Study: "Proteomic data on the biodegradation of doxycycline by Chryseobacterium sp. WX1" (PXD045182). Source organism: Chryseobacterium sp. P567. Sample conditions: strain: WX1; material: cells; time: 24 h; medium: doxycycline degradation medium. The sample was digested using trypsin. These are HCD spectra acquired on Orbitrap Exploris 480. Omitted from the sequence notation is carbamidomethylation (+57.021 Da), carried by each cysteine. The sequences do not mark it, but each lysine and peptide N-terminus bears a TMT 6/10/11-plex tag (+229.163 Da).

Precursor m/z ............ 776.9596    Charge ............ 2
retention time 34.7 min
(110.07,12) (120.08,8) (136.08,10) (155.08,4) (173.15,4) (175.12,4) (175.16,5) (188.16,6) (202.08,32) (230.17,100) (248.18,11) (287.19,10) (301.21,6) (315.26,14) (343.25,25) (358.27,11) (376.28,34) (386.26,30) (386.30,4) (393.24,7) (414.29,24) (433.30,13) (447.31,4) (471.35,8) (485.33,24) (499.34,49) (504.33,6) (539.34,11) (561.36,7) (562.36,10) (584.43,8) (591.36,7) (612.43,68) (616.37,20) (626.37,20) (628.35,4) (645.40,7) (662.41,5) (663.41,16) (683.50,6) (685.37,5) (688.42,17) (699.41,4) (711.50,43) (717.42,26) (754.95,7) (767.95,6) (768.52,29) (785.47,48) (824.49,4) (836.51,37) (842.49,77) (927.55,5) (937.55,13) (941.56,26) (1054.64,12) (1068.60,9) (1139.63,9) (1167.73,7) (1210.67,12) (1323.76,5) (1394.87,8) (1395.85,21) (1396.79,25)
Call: LAAMTPISYK
Probability correct: 0.99
Other contenders: none
PTMs: only the fixed ones; Calculated mass: 1551.9100 Da; Precursor error: -3.5 ppm; Explained intensity: 37%; Bond coverage: 8 of 9; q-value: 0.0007; Source protein: S9 family peptidase (EU348_11230, A0A411DMX8); Protein positions: 375-384; Neutral mass: 1551.905 Da; Order not shown by the fragments: P6-I7
Fragment annotation: [(136.08, "Y immonium"), (230.17, "cleaved tag"), (315.26, "a1"), (343.25, "b1"), (358.27, "y1-H2O"), (376.28, "y1"), (386.30, "a2"), (414.29, "b2"), (485.33, "b3"), (539.34, "y2"), (616.37, "b4"), (626.37, "y3"), (699.41, "b5-H2O"), (717.42, "b5"), (836.51, "y5"), (927.55, "b7"), (937.55, "y6"), (1068.60, "y7"), (1139.63, "y8"), (1210.67, "y9")]